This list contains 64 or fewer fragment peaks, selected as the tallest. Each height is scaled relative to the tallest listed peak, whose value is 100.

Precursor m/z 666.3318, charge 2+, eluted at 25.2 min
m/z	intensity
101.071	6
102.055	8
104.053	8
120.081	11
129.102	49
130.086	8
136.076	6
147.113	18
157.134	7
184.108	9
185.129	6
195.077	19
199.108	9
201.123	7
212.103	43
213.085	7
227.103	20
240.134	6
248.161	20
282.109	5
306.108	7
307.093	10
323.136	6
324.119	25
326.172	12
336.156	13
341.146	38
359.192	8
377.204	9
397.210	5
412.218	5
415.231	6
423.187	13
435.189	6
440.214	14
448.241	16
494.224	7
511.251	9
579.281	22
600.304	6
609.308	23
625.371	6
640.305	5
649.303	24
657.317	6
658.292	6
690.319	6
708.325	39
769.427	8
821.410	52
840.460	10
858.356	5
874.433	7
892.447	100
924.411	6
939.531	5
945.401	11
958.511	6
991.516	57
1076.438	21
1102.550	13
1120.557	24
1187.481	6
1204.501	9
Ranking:
- NPEVALEMAETK - 99%
Monoisotopic mass: 1330.6439 Da
Mass error: +3.9 ppm
Backbone bonds with an ion: 11 of 11
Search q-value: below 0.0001
From protein: H(2)/formate:CoB-CoM heterodisulfide,ferredoxin reductase subunit B1 (hdrB1, Q6LY38)
Location: 209-220
Taxon: Methanococcus maripaludis
Order not fixed by the main ion series: none
Peak identities: 147.113: y1, 248.161: y2, 377.204: y3, 448.241: y4, 579.281: y5, 708.325: y6, 821.410: y7, 892.447: y8, 991.516: y9, 1120.557: y10, 609.308: y11 2+, 212.103: b2, 341.146: b3, 440.214: b4, 511.251: b5, 129.102: y1-H2O, 130.086: y1-NH3, 359.192: y3-H2O, 690.319: y6-H2O, 874.433: y8-H2O, 1102.550: y10-H2O, 600.304: y11-H2O 2+, 195.077: b2-NH3, 323.136: b3-H2O, 324.119: b3-NH3, 423.187: b4-NH3, 494.224: b5-NH3, 184.108: a2, 412.218: a4, 157.134: int(AL-CO), 185.129: int(AL), 199.108: int(PE-CO), 227.103: int(PE), 326.172: int(PEV), 397.210: int(PEVA), 102.055: E immonium, 104.053: M immonium

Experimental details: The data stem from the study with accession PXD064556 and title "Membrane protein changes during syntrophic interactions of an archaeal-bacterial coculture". The study's record names Nitratidesulfovibrio vulgaris str. Hildenborough and Methanococcus maripaludis S2. Recorded for this sample: treatment: monoculture; material: whole cells; medium: CCMA medium, anaerobic, 37 °C; time: stationary phase. Enzymatic digestion was performed using trypsin. Which instrument and fragmentation? Orbitrap Exploris 480 and HCD.